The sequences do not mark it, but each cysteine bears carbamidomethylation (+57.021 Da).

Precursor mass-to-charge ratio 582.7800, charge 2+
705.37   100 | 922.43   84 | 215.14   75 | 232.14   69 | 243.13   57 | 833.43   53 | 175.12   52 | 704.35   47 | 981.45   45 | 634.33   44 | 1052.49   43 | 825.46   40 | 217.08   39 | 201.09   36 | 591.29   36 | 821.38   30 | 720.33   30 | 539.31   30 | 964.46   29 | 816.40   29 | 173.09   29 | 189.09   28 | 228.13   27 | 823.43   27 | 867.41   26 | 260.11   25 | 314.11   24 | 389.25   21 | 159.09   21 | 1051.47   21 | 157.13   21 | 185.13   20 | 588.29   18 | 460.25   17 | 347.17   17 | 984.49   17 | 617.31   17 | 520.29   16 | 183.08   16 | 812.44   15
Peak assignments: 175.12 y1, 232.14 y2, 347.17 y3, 460.25 y4, 591.29 y5, 720.33 y6, 821.38 y7, 922.43 y8, 1051.47 y9, 243.13 b2, 215.14 a2
Assignment: IETTEMIDGR (0.99)
Mods: none
Matched intensity: 35%
Cleavages seen: 9 of 9
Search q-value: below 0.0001
Species: Ruegeria pomeroyi
Order not fixed by the main ion series: none
Probably mixed in: EAMQANMTLR/2 at m/z 582.78, with 201.09 b2, 389.25 y3, 520.29 y4, 634.33 y5, 705.37 y6, 833.43 y7

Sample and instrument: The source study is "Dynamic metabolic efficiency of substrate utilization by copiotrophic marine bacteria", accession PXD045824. Species in the dataset: Alteromonas macleodii and Ruegeria pomeroyi DSS-3. Experimental condition: strain: DSS-3; material: cells; medium: glucose + acetate. Proteolytic enzyme: trypsin. Which instrument? Orbitrap Fusion.